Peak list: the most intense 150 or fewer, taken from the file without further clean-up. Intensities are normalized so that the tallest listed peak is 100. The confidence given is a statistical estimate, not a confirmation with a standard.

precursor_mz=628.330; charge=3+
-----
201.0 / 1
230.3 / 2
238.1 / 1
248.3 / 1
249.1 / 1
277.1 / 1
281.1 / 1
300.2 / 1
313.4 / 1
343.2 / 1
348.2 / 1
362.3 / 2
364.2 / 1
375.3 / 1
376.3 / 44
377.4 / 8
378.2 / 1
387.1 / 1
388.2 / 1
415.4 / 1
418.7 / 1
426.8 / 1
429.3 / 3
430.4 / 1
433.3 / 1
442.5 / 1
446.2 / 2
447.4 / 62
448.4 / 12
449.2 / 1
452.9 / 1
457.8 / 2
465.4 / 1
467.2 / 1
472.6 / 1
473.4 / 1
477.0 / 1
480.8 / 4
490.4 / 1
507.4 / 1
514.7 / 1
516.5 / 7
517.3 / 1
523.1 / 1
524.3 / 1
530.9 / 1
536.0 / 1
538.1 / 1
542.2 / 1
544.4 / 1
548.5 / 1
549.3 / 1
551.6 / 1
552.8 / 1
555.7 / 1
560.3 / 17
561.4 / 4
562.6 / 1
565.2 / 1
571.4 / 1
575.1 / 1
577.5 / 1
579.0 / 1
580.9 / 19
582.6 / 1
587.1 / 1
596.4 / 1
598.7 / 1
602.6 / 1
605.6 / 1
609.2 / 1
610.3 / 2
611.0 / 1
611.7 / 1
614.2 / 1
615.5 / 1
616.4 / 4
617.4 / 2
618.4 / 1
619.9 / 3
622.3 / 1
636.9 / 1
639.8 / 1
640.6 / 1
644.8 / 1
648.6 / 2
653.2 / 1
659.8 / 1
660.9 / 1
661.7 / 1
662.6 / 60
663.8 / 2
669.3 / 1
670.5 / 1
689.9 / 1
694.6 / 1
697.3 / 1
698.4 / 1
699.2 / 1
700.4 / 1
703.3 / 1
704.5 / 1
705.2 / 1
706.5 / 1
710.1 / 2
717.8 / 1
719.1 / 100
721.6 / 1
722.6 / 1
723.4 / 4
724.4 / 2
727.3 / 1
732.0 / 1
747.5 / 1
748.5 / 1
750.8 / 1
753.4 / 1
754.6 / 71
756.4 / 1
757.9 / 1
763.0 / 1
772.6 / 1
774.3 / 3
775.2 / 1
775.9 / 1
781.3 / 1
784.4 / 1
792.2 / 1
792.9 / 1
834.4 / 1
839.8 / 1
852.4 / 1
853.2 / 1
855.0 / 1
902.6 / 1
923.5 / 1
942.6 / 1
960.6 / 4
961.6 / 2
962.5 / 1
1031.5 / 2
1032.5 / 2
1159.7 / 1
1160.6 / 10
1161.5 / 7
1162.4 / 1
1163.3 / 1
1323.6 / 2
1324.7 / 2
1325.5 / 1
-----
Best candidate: [TMT6plex]-WDGDAWAEYLAK[TMT6plex]
Certainty: very high, 99%
Modified residues: a TMT 6/10/11-plex tag on the N-terminus and a TMT 6/10/11-plex tag on K12; Monoisotopic mass: 1881.9667 Da; Cleavages seen: 7 of 11; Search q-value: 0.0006; Protein match: DExH-box ATP-dependent RNA helicase DExH11 (PAPYR_3810, A0ABQ8UNQ2); Species: Paratrimastix pyriformis; Neutral mass: 1881.968 Da; Order not shown by the fragments: W1-A5
Assignments:
| m/z | ion |
|---|---|
| 376.3 | y_1 |
| 447.4 | y_2 |
| 723.4 | y_4 |
| 362.3 | y_4^2 |
| 774.3 | b_5 |
| 960.6 | b_6 |
| 480.8 | b_6^2 |
| 1031.5 | b_7 |
| 516.5 | b_7^2 |
| 1160.6 | b_8 |
| 580.9 | b_8^2 |
| 662.6 | b_9^2 |
| 719.1 | b_10^2 |
| 754.6 | b_11^2 |
| 429.3 | y_2-18 |
| 560.3 | y_3 or a_3 |
| 377.4 | y_1 13C |
| 430.4 | y_2-18 13C |
| 448.4 | y_2 13C |
| 724.4 | y_4 13C |
| 775.2 | b_5 13C |
| 961.6 | b_6 13C |
| 1032.5 | b_7 13C |
| 1161.5 | b_8 13C |

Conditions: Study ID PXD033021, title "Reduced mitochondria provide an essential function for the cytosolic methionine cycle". Source organism: Paratrimastix pyriformis. Sample details: material: cells; tmt channels: differential centrifugation subcellular fractions (LOPIT). Proteolysis was carried out with trypsin. Fragmentation by CID; spectra measured on Orbitrap Fusion. Fragment tolerance: 0.5 m/z.